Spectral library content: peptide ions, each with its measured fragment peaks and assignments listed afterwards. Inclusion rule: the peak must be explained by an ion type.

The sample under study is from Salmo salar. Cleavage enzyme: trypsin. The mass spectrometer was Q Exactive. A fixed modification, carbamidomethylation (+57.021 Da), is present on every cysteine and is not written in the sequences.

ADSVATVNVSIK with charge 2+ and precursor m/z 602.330
187.0712/0.36 "b2"
256.0919/0.59 "b3-18"
274.1026/0.36 "b3"
347.2274/0.39 "y3"
355.1602/0.18 "b4-18"
446.2970/0.13 "y4"
457.2731/0.07 "y9-17(2+)"
560.3405/0.19 "y5"
659.4076/0.23 "y6"
758.3674/0.08 "b8"
760.4605/0.40 "y7"
813.4844/0.16 "y8-18"
831.4913/1.00 "y8"
930.5581/0.10 "y9"
1017.5834/0.04 "y10"
ID confidence: highly likely

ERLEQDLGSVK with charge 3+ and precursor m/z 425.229
201.1229/0.10 "DL-28 internal"
229.1178/0.06 "DL internal"
246.1804/0.22 "y2"
258.1449/0.06 "LGS internal"
268.1399/0.41 "b2-18"
286.1506/0.23 "b2"
333.2128/0.15 "y3"
371.2380/0.10 "a3"
372.2224/0.24 "y4-18"
381.2231/0.44 "b3-18"
390.2335/1.00 "y4"
399.2321/0.09 "b3"
500.2816/0.21 "a4"
503.3184/0.37 "y5"
510.2664/0.32 "b4-18"
527.2930/0.21 "RLEQ internal"
528.2767/0.47 "b4"
600.3302/0.03 "y6-18"
618.3431/0.24 "y6"
638.3232/0.07 "b5-18"
656.3339/0.12 "b5"
729.3821/0.06 "y7-17"
753.3499/0.22 "b6-18"
771.3612/0.70 "b6"
ID confidence: almost certain

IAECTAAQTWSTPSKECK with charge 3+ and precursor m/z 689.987
155.0815/0.04 "TA-18 internal"
157.1338/0.45 "a2"
173.0921/0.14 "TA internal"
185.1285/0.50 "b2"
200.1037/0.04 "AQ internal"
201.0869/0.14 "AE internal"
244.0760/0.06 "CT-18 internal"
262.0863/0.06 "CT internal"
272.0692/0.05 "EC-18 internal"
290.0805/0.12 "EC internal"
301.1514/0.05 "AQT internal"
307.1434/0.31 "y2"
313.1873/0.19 "PSK internal"
333.1227/0.06 "CTA internal"
372.1854/0.12 "TAAQ internal"
374.6862/0.10 "y6(2+)"
404.1605/0.06 "CTAA internal"
418.1768/0.17 "y3-18"
436.1854/0.06 "y3"
442.2310/0.06 "PSKE internal"
564.2822/0.13 "y4"
602.2648/0.06 "PSKEC internal"
612.2904/0.06 "y10(2+)"
651.3149/0.05 "y5"
667.8072/0.07 "y11-17(2+)"
711.8381/0.11 "y12(2+)"
730.3549/0.05 "y6-18"
747.3499/0.12 "y13(2+)"
748.3666/1.00 "y6"
849.4200/0.31 "y7"
936.4456/0.59 "y8"
1122.5266/0.42 "y9"
1223.5642/0.34 "y10"
1334.6179/0.06 "y11-17"
1351.6376/0.05 "y11"
ID confidence: almost certain

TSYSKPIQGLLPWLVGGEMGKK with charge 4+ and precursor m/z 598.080
159.0915/0.19 "immonium W"
161.0917/0.38 "a2"
186.1236/0.19 "GK internal"
275.2074/0.04 "y2"
284.1393/0.48 "b5(2+)"
299.1708/0.18 "IQG internal"
317.1649/0.08 "MGK internal"
332.2290/0.15 "y3"
339.2024/0.08 "PIQ internal"
353.6815/0.05 "y7(2+)"
396.2263/0.04 "PIQG internal"
397.2231/0.17 "LPW internal"
403.2147/0.10 "y8(2+)"
463.2695/0.19 "y4"
509.3064/0.10 "PIQGL internal"
601.3270/0.16 "y11(2+)"
649.3359/0.19 "y6"
688.3464/0.05 "y7-18"
706.3547/1.00 "y7"
805.4227/0.72 "y8"
918.5024/0.32 "y9"
962.4924/0.10 "b9"
1075.5845/0.04 "b10"
1076.5929/0.04 "b10 13C"
1104.5815/0.07 "y10"
1170.6411/0.05 "b11-18"
1188.6523/0.16 "b11"
1201.6366/0.37 "y11"
ID confidence: almost certain